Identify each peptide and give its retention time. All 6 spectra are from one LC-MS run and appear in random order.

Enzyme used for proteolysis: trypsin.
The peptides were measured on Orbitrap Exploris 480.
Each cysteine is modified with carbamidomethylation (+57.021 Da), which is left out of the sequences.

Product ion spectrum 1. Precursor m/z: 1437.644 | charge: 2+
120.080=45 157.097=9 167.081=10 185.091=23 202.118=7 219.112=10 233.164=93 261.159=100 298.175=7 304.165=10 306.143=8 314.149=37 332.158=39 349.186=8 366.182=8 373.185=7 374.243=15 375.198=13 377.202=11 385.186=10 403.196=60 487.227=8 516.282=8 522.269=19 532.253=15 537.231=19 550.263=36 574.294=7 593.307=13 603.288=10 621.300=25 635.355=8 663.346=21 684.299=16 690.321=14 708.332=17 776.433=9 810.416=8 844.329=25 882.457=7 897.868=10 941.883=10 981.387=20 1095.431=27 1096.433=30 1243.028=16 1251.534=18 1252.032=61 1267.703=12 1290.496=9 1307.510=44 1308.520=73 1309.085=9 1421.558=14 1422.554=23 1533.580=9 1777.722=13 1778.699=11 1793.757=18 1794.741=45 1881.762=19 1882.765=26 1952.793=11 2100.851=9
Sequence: FILPSFAFASPFQNPDNHCFCTEK, probability 90%
Ions assigned:
imm F 120.080
a2 233.164
b2 261.159
int(LPS) 298.175
int(SFA) 306.143
int(PSF-H2O) 314.149
int(PSF) 332.158
int(FAF) 366.182
int(PFQ) 373.185
b3 374.243
y3 377.202
int(PSFA) 403.196
int(PFQN) 487.227
y4 537.231
int(PSFAF) 550.263
int(PSFAFA) 621.300
y5 684.299
b7 776.433
y6 844.329
y7 981.387
y8 1095.431
y8 13C 1096.433
y10 1307.510
y11 1421.558
y11 13C 1422.554
tR = 30.2 min

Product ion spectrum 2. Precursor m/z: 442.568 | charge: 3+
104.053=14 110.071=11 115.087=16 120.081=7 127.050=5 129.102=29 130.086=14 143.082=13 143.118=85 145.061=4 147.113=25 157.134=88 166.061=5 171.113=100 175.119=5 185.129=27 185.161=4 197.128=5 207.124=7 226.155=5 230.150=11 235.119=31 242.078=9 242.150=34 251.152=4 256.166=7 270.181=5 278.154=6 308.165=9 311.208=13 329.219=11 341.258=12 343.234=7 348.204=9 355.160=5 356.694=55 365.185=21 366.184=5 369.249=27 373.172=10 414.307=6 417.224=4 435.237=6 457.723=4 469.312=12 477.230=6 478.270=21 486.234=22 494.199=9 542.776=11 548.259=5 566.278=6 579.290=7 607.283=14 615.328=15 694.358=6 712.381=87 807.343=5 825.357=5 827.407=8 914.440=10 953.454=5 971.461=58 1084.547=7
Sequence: VAALGSDPHISMK, probability 99%
Ions assigned:
imm M 104.053
imm H 110.071
int(AA-CO) 115.087
int(GS-H2O) 127.050
y1-H2O 129.102
y1-NH3 130.086
int(AA) 143.082
a2 143.118
int(GS) 145.061
y1 147.113
int(AL-CO) 157.134
b2 171.113
int(AL) 185.129
int(PH-CO) 207.124
int(PH) 235.119
b3 242.150
int(HI) 251.152
int(AAL) 256.166
y2 278.154
y5 2+ 308.165
int(PHI) 348.204
y6 2+ 356.694
y3 365.185
int(LGSD) 373.172
int(PHIS) 435.237
y8 2+ 457.723
y9-H2O 2+ 477.230
y4 478.270
y9 2+ 486.234
y10 2+ 542.776
int(PHISM) 566.278
y5 615.328
y6 712.381
y7 827.407
y8 914.440
y9-H2O 953.454
y9 971.461
y10 1084.547
tR = 16.0 min

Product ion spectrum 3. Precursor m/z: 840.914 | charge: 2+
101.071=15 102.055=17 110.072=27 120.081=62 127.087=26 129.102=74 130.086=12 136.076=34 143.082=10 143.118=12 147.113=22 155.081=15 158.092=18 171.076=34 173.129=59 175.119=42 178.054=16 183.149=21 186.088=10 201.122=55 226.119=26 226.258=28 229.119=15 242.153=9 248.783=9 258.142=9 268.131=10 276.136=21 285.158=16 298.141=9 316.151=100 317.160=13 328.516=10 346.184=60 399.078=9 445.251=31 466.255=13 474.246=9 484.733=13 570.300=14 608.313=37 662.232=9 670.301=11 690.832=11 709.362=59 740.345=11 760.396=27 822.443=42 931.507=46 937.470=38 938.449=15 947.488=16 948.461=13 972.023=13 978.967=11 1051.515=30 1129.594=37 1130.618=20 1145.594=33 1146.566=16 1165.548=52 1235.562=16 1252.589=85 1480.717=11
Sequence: SLDLSNNDITYVGNR, probability 99%
Ions assigned:
imm Y 136.076
y1-NH3 158.092
a2 173.129
y1 175.119
b2 201.122
int(LD) 229.119
b3-H2O 298.141
b3 316.151
y3 346.184
y4 445.251
y5 608.313
y6 709.362
y7 822.443
y8 937.470
y9 1051.515
y10 1165.548
y11-NH3 1235.562
y11 1252.589
y13 1480.717
tR = 23.7 min

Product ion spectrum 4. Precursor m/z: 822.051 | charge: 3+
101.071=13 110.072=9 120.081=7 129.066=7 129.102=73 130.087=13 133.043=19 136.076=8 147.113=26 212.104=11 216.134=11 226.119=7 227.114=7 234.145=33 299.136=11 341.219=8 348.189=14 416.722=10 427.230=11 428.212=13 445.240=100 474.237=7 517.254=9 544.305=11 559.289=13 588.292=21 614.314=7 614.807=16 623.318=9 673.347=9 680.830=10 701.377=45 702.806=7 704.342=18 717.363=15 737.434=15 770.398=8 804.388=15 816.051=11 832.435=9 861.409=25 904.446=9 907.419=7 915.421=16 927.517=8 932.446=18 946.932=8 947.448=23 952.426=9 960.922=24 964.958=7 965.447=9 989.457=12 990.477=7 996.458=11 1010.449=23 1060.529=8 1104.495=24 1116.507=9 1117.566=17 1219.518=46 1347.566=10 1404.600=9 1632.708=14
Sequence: SRLCALCAGDDQGLDKCVPNSK, probability 99%
Ions assigned:
imm Q 101.071
int(AG) 129.066
y1-H2O 129.102
y1-NH3 130.087
imm C(cam) 133.043
y1 147.113
int(PN) 212.104
y2-H2O 216.134
b2-NH3 227.114
y2 234.145
int(PNS) 299.136
y3 348.189
y7 2+ 416.722
y4-H2O 427.230
y4-NH3 428.212
y4 445.240
y8 2+ 474.237
b4 517.254
y5 544.305
y10 2+ 559.289
b5 588.292
y11-H2O 2+ 614.314
y11-NH3 2+ 614.807
y11 2+ 623.318
y12 2+ 680.830
b6 701.377
b13 2+ 702.806
y6 704.342
precursor-H2O 3+ 816.051
y7 832.435
b7 861.409
a8 904.446
b8-NH3 915.421
b8 932.446
b17 2+ 960.922
y18-H2O 2+ 965.447
b9 989.457
b18 2+ 1010.449
b10 1104.495
y10 1117.566
b11 1219.518
b12 1347.566
b13 1404.600
b15 1632.708
tR = 16.0 min

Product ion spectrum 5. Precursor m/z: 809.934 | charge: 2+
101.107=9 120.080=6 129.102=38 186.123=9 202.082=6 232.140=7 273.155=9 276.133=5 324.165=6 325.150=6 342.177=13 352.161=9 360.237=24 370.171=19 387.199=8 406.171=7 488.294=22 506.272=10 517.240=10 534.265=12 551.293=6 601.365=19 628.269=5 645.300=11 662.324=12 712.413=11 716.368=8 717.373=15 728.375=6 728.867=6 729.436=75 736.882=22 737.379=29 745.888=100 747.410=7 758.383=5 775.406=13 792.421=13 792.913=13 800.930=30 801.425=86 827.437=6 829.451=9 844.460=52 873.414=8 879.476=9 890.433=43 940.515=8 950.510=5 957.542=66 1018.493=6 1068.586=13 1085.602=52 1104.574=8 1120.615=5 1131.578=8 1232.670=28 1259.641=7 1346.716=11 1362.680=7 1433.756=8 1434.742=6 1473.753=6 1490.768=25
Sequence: KGSNFQLDQLQGRK, probability 99%
Ions assigned:
a1 101.107
imm F 120.080
y1-H2O 129.102
b2 186.123
int(SN) 202.082
b3 273.155
int(FQ) 276.133
y3 360.237
b4-NH3 370.171
b4 387.199
int(GSNF) 406.171
y4 488.294
a5 506.272
b5-NH3 517.240
b5 534.265
b6-NH3 645.300
b6 662.324
y6-NH3 712.413
y12 2+ 717.373
b13-NH3 2+ 728.375
y6 729.436
b13 2+ 736.882
y13-NH3 2+ 737.379
y13 2+ 745.888
a7 747.410
b7-NH3 758.383
b7 775.406
precursor-H2O 2+ 800.930
precursor-NH3 2+ 801.425
y7-NH3 827.437
y7 844.460
b8-NH3 873.414
b8 890.433
y8-NH3 940.515
y8 957.542
b9 1018.493
y9-NH3 1068.586
y9 1085.602
b10 1131.578
y10 1232.670
b11 1259.641
y11 1346.716
y12 1433.756
y13-NH3 1473.753
y13 1490.768
tR = 13.2 min

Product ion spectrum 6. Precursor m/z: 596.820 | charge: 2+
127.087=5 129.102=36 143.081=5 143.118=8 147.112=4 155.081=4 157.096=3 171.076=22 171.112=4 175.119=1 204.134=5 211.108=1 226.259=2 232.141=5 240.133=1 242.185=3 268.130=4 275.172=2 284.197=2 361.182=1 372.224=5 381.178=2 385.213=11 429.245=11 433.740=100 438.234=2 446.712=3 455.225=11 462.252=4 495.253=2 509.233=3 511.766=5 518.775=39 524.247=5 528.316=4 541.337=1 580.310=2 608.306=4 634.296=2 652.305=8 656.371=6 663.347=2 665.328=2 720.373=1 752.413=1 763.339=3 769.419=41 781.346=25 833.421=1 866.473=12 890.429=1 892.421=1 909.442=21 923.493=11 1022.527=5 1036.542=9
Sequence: GLIKEQYEGR, probability 99%
Ions assigned:
a2 143.118
b2 171.112
y1 175.119
y2 232.141
b3 284.197
y3 361.182
y7-NH3 2+ 446.712
y7 2+ 455.225
y8 2+ 511.766
y4 524.247
b5 541.337
y5-H2O 634.296
y5 652.305
y6-H2O 763.339
y6 781.346
y7-NH3 892.421
y7 909.442
y8 1022.527
tR = 11.5 min